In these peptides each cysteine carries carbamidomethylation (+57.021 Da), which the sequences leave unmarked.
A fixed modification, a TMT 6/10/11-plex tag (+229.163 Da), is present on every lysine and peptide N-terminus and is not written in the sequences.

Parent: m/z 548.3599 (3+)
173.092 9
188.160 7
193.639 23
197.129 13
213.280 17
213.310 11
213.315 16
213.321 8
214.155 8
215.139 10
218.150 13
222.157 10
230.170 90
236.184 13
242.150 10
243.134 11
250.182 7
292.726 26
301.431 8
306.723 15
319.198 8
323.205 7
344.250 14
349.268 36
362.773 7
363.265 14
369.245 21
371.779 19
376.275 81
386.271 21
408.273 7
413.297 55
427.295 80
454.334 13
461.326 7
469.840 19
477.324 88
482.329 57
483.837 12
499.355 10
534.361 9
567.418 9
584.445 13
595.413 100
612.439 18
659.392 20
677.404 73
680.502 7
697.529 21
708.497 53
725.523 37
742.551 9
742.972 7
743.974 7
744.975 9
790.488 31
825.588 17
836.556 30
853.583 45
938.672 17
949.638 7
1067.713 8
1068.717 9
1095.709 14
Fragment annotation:
m/z 173.092: int. AT
m/z 193.639: b1^2+
m/z 214.155: int. LQ-28
m/z 215.139: int. LE-28
m/z 230.170: intact tag
m/z 242.150: int. LQ
m/z 243.134: int. LE
m/z 250.182: b2^2+
m/z 306.723: b3^2+
m/z 363.265: b4^2+
m/z 376.275: y1
m/z 386.271: b1
m/z 427.295: b5^2+
m/z 477.324: y2
m/z 482.329: b2-17
m/z 483.837: b6^2+
m/z 499.355: b2
m/z 584.445: a3
m/z 595.413: b3-17
m/z 612.439: b3
m/z 659.392: y4-18
m/z 677.404: y4
m/z 697.529: a4
m/z 708.497: b4-17
m/z 725.523: b4
m/z 790.488: y5
m/z 825.588: a5
m/z 836.556: b5-17
m/z 853.583: b5
m/z 949.638: b6-17
m/z 1067.713: a7
m/z 1068.717: a7 isotope
m/z 1095.709: b7
Putative peptide: RLLLQLEATK - 99%
Mods: only the fixed ones; Molecular formula: C69[13C]8H137N17[15N]2O19; Monoisotopic mass: 1642.0547 Da; Precursor mass error: +1.9 ppm; Explained intensity: 71%; Bond coverage: 9 of 9; Protein: Dynactin subunit 2 (Dctn2, Q99KJ8); Position in protein: 176-185; Species: Mus musculus; Observed mass: 1642.058 Da

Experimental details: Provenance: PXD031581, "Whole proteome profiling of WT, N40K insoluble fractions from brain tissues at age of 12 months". The sample is from Mus musculus. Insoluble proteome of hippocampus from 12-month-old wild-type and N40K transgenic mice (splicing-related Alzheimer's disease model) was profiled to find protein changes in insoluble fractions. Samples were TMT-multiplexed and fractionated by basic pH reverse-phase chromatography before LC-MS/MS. Conditions of this sample: run type: fraction series; material: hippocampus; time: 12 months of age; extract: RIPA-insoluble fraction (8 M urea, 2% SDS); tmt mix: wild type and N40K transgenic; fraction: 35. The proteins underwent trypsin digestion. Fragmentation by HCD; spectra measured on Q Exactive HF.